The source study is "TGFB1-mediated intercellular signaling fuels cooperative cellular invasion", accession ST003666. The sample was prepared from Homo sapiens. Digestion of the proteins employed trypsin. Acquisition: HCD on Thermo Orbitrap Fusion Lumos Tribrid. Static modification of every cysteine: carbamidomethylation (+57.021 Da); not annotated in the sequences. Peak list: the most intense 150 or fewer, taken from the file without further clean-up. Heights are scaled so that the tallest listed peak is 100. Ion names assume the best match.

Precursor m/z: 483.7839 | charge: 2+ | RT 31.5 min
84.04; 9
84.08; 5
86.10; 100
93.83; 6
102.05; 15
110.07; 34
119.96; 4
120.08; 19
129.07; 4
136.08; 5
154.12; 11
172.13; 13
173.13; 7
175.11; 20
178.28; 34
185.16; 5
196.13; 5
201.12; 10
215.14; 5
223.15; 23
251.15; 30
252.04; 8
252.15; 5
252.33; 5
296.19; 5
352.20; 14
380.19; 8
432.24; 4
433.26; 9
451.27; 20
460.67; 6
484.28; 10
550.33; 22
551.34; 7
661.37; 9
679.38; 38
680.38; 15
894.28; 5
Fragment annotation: {"84.04": "E-H2O immonium", "86.10": "L/I immonium", "102.05": "E immonium", "110.07": "H immonium", "173.13": "TV-CO internal", "175.11": "y2", "201.12": "TV internal", "215.14": "IT internal", "223.15": "a2", "251.15": "b2", "252.15": "b2 M+1", "352.20": "b3", "433.26": "b4-H2O", "451.27": "b4", "550.33": "b5", "551.34": "b5 M+1", "661.37": "b6-H2O", "679.38": "b6", "680.38": "b6 M+1"}
Proposed sequence: HITVVELVG
Reliability: secure, 99%
Modified residues: none | Molecular formula: C44H75N11O13 | Calculated mass: 965.5546 Da | Precursor mass error: -1.4 ppm | Matched intensity: 71% | Backbone bonds with an ion: 6 of 8 | Protein: Sushi repeat-containing protein SRPX (SRPX, P78539) | Taxon: Homo sapiens | Residues whose order the peaks leave open: H1-I2, V8-G9